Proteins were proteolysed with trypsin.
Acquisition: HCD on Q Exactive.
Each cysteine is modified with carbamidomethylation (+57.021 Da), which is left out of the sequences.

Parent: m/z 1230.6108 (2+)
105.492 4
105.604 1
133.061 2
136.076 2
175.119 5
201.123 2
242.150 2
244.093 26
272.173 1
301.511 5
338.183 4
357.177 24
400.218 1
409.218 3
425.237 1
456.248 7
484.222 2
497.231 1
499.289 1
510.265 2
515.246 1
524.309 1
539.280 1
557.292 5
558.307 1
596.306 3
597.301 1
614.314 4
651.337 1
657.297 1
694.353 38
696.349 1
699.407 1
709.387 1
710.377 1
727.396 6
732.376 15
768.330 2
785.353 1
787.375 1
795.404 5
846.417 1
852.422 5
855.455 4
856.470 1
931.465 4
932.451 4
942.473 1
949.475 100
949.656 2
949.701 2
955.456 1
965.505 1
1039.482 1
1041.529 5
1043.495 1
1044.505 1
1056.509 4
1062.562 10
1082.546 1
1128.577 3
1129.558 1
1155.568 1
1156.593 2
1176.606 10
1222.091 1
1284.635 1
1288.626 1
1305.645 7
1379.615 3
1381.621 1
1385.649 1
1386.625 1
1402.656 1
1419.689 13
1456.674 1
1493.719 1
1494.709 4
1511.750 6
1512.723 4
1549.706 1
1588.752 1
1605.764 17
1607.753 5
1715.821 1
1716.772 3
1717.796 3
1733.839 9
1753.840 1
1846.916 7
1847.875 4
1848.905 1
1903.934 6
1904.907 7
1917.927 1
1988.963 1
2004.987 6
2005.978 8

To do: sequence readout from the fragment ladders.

Precursor m/z 1230.6108, charge 2+, neutral mass 2459.207 Da.

y series (read from the C-terminus; start 19.018, water plus a proton):
y1 175.119: +156.101 = R
y2 338.183: +163.064 = Y
y3 409.218: +71.035 = A
y4 510.265: +101.047 = T
y5 597.301: +87.036 = S
y6 694.353: +97.052 = P
y7 795.404: +101.051 = T
y8 852.422: +57.018 = G
y9 949.475: +97.053 = P
y10 1062.562: +113.087 = L/I
y11 1176.606: +114.044 = N
y12 1305.645: +129.039 = E
y13 1419.689: +114.044 = N
y14 1605.764: +186.075 = W
y15 1733.839: +128.075 = Q
y16 1846.916: +113.077 = L/I
y17 1903.934: +57.018 = G
y18 2004.987: +101.053 = T
Spacing between the final y ion and MH+: 455.23 = a gap of unknown composition

Reading the b ions from the N-terminus, with a proton (1.007) as the start:
b2 244.093: +243.086 = a mass that would fit D + Q, or E + N, or G + W
b3 357.177: +113.084 = L/I
b4 456.248: +99.071 = V
b5 557.292: +101.044 = T
b6 614.314: +57.022 = G
b7 727.396: +113.082 = L/I
b8 855.455: +128.059 = Q
b9 1041.529: +186.074 = W
b10 1155.568: +114.039 = N
b ion 1511.750: +356.182 = a gap of unknown composition

What the steps support is (243.086 Da)LVTGLQWNENLPGTPSTAYR; they leave the rest open. Leu and Ile weigh the same, so both are written L.

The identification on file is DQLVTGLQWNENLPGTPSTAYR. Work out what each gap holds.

Gap 243.086 -> DQ (243.086)
Peptide mass: 2459.208 Da (calculated).

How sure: confident
Assignments: 949.475 = y9; 694.353 = y6; 244.093 = b2; 357.177 = b3; 1605.764 = y14; 1419.689 = y13; 1176.606 = y11; 1062.562 = y10; 1733.839 = y15; 2005.978 = y18 M+1; 456.248 = b4; 1305.645 = y12; 1846.916 = y16; 1511.750 = b13; 2004.987 = y18; 1903.934 = y17; 727.396 = b7; 175.119 = y1; 852.422 = y8; 557.292 = b5; 1041.529 = b9; 795.404 = y7; 1494.709 = b13-NH3; 338.183 = y2; 855.455 = b8; 932.451 = y9-NH3; 931.465 = y9-H2O; 614.314 = b6; 596.306 = b6-H2O; 409.218 = y3; 242.150 = QL internal; 510.265 = y4; 201.123 = VT internal; 136.076 = immonium Y; 1155.568 = b10; 709.387 = b7-H2O; 1402.656 = y13-NH3; 597.301 = y5; 1588.752 = y14-NH3; 1493.719 = b13-H2O; 699.407 = a7; 710.377 = b7-NH3; 539.280 = b5-H2O; 1222.091 = prec-NH3++; 1381.621 = b12-NH3; 1284.635 = b11; 400.218 = TGLQ internal; 1715.821 = y15-H2O; 1288.626 = y12-NH3